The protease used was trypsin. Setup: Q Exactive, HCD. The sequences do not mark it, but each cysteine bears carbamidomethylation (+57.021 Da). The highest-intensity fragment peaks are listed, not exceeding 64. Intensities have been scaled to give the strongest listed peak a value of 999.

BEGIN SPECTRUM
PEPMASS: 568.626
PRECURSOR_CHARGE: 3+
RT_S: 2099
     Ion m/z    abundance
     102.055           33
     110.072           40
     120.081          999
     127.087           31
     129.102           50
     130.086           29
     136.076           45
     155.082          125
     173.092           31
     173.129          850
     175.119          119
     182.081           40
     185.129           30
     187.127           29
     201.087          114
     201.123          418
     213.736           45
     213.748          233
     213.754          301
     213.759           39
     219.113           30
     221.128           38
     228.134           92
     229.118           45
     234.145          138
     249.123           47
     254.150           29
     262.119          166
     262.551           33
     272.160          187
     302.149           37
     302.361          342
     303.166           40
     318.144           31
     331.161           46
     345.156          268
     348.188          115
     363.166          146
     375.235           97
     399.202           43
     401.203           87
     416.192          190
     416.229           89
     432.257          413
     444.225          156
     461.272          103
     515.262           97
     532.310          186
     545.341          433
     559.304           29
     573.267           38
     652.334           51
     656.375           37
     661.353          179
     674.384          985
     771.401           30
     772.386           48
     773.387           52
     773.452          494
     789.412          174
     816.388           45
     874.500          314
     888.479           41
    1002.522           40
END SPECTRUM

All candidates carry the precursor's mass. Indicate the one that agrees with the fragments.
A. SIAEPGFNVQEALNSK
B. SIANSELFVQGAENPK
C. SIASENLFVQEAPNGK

Answer A: SIAEPGFNVQEALNSK. Matched b and y ions per candidate: 13 for A, 2 for B and 2 for C.

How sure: near certain, 99%
Assignments:
mz,ion
102.055,E immonium
120.081,F immonium
129.102,y1-H2O
130.086,y1-NH3
173.129,a2
201.123,b2
234.145,y2
254.150,b3-H2O
272.160,b3
302.149,int(PGF)
331.161,y3-NH3
348.188,y3
401.203,b4
416.192,int(PGFN)
461.272,y4
515.262,int(PGFNV)
532.310,y5
652.334,y12++
661.353,y6
771.401,y7-H2O
772.386,y7-NH3
789.412,y7
816.388,b8
888.479,y8
1002.522,y9